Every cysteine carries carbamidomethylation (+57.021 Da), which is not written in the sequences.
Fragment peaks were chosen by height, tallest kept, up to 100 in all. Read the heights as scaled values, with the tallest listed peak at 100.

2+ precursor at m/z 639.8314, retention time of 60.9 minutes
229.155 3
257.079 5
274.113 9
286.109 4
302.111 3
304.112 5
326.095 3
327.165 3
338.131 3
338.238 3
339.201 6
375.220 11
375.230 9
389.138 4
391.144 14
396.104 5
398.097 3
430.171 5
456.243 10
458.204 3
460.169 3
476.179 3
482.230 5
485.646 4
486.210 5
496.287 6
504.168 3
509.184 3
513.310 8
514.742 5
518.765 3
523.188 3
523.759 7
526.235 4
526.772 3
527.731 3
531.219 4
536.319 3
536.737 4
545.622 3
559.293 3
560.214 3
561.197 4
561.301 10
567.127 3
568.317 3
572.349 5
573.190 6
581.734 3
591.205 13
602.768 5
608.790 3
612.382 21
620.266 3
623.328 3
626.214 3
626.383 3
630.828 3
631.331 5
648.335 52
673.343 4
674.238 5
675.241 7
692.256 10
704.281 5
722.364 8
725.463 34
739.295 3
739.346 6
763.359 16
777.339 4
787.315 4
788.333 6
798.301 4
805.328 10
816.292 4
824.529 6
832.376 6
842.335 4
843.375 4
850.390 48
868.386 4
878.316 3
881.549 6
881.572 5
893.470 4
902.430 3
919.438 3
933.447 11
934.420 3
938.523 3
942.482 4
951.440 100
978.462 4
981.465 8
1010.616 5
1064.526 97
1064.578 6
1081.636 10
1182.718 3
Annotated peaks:
302.111 internal WD
304.112 internal TSD
375.220 y3
391.144 internal TSDS
476.179 internal SDSW
504.168 internal DSWD
523.759 y9-H2O++
561.301 y4
630.828 precursor-H2O++
631.331 b6
648.335 y5
763.359 y6
832.376 y7-H2O
850.390 y7
934.420 y8-NH3
951.440 y8
1064.526 y9
ID: TLITSDSWDLK
Posterior probability: 0.99
Elemental formula: C57H91N13O20 | Precursor mass error: -1.6 ppm | Explained intensity: 47% | Cleavages seen: 7 of 10

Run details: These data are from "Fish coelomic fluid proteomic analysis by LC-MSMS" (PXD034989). Digestion: trypsin. Spectra were acquired on timsTOF Pro.